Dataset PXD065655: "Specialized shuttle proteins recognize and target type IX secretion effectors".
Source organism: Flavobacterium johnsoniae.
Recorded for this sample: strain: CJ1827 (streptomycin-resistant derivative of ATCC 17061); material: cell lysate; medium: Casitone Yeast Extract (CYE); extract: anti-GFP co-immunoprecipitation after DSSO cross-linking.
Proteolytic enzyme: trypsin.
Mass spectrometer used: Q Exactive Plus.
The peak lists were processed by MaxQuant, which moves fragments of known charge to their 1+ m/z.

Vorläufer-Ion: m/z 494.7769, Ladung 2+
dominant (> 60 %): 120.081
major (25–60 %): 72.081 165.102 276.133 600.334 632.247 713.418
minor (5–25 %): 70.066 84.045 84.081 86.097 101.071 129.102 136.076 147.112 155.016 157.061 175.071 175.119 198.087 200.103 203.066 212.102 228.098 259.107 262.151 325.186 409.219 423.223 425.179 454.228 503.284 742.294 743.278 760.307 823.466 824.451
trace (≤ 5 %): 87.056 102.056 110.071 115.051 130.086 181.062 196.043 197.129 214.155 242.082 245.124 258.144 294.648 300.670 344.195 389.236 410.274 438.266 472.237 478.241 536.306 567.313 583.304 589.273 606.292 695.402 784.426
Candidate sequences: {"FQLPNLEK": "almost certain, 99%"}
Mods: none
Error: +0.3 ppm
Intensity explained: 53%
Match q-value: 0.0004
From protein: Thioredoxin-related protein (SAMN05444388_11575, A0A1M5V0N9)
Precursor neutral mass: 987.539 Da
Annotation:
147.112	y1
389.236	y3
503.284	y4
600.334	y5
300.670	y5^2+
713.418	y6
276.133	b2
129.102	y1-H2O
130.086	y1-NH3
258.144	y2-H2O
583.304	y5-NH3
695.402	y6-H2O
823.466	y7-H2O
824.451	y7-NH3
259.107	b2-NH3
212.102	int(PN)
325.186	int(LPN)
438.266	int(LPNL)
454.228	int(PNLE)
70.066	immonium P
84.045	immonium E-H2O
84.081	immonium K-NH3
86.097	immonium L/I
87.056	immonium N
101.071	immonium Q
102.056	immonium E
120.081	immonium F